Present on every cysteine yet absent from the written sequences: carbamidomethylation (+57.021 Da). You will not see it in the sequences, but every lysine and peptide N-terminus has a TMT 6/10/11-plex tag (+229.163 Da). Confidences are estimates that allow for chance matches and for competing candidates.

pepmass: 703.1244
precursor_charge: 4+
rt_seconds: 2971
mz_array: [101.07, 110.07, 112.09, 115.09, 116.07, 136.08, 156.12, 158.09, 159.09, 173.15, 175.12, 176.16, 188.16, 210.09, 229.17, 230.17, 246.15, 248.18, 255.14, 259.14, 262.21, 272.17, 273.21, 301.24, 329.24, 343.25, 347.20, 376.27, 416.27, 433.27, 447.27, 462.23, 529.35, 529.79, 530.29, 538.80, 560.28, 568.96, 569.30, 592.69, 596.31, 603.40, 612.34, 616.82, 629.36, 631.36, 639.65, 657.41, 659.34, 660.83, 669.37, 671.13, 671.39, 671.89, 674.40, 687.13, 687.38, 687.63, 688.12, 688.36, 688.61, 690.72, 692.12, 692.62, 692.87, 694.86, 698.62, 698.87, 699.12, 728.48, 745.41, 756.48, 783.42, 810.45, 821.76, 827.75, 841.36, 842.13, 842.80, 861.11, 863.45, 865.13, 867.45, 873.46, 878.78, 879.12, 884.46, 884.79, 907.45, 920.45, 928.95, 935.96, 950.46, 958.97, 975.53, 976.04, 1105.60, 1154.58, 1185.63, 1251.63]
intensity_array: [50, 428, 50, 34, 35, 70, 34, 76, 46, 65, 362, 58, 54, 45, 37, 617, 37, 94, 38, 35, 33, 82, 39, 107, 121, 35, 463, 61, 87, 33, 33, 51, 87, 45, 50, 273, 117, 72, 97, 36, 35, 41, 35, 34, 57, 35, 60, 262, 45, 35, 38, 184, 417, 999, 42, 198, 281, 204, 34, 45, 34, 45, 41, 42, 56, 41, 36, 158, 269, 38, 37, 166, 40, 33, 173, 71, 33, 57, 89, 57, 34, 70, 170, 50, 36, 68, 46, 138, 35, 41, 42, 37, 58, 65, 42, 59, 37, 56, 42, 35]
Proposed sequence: VSLQVHPDRVEEDQKEDATR
Posterior probability: 99%
Molecular formula: C113[13C]8H199N33[15N]2O41
Monoisotopic mass: 2808.4772 Da
Error: -3.1 ppm
Bonds covered: 14 of 19
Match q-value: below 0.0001
Protein's organism: Mus musculus
Peak labels: 101.07 [immonium Q] | 110.07 [immonium H] | 112.09 [immonium R-NH3] | 158.09 [y1-NH3] | 175.12 [y1] | 230.17 [whole tag] | 259.14 [y2-NH3] | 301.24 [a1] | 329.24 [b1] | 347.20 [y3] | 416.27 [b2] | 447.27 [b6²⁺] | 462.23 [y4] | 529.35 [b3] | 529.79 [y7-H2O²⁺] | 530.29 [y7-H2O²⁺+i] | 538.80 [y7²⁺] | 568.96 [y12³⁺] | 569.30 [y12³⁺+i] | 596.31 [y8²⁺] | 631.36 [b9²⁺] | 639.65 [y14³⁺] | 657.41 [b4] | 660.83 [y9²⁺] | 671.89 [b10-H2O²⁺] | 698.62 [precursor-H2O⁴⁺] | 698.87 [precursor-NH3⁴⁺] | 699.12 [precursor-NH3⁴⁺+i] | 728.48 [a5] | 745.41 [b11²⁺] | 756.48 [b5] | 783.42 [b16³⁺] | 821.76 [b17³⁺] | 827.75 [y19³⁺] | 867.45 [b13²⁺] | 879.12 [b19³⁺] | 950.46 [y14-NH3²⁺] | 958.97 [y14²⁺] | 1105.60 [b8]

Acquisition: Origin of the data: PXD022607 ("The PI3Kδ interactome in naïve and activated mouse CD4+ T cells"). The sample originates from Mus musculus. Sample conditions: material: CD4+ T cell blasts; extract: streptavidin affinity purification; mixed: p110δ-AviTag vs control pull-down, unstimulated vs TCR-stimulated. enzyme=trypsin. Fragment spectra were generated by HCD and measured on Q Exactive Plus.